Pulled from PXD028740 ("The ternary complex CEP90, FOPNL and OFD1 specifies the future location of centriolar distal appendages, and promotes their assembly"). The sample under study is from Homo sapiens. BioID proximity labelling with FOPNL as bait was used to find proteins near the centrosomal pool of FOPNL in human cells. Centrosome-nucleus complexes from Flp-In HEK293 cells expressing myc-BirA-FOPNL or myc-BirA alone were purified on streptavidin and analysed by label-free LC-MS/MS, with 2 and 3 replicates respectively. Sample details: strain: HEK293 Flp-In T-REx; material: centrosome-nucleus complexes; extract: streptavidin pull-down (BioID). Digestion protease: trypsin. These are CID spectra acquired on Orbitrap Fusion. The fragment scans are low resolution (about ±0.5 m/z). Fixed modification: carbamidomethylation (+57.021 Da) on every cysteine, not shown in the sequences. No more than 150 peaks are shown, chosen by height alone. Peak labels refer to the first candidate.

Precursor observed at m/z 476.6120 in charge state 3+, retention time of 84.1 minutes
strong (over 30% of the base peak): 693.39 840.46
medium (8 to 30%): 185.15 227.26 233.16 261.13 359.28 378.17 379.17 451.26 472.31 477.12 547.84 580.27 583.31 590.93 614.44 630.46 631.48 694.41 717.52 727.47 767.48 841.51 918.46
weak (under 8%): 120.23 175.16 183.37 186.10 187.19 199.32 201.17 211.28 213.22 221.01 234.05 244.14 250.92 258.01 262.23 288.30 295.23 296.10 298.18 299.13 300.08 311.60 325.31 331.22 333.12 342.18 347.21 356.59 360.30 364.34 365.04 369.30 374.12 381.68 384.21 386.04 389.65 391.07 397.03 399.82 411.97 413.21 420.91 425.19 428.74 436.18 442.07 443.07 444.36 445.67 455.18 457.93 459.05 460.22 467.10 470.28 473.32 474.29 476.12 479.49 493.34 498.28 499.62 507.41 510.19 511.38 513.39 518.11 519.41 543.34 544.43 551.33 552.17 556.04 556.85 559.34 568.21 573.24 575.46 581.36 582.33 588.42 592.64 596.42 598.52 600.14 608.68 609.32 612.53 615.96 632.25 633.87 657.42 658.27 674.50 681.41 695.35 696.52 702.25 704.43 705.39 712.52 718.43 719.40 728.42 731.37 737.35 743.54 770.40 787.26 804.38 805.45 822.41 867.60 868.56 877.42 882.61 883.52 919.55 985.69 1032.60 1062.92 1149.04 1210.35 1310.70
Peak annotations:
- y1, 175.16
- a2, 185.15
- b2, 213.22
- y2, 288.30
- y3, 359.28
- y4, 472.31
- y5, 543.34
- y6, 630.46
- b7-H2O, 693.39
- b7-H2O 13C, 694.41
- y7, 717.52
- y7 13C, 718.43
- y9, 918.46
- y9 13C, 919.55
Ranked matches:
#1 IVSPLNSSSALALR	0.99
Modified residues: none
Monoisotopic mass: 1426.8144 Da
Bond coverage: 9 of 13
Measured neutral mass: 1426.814 Da
Peptide ends: one end was not made by the enzyme
Order taken from the database: I1-V2, S3-L5, N6-S7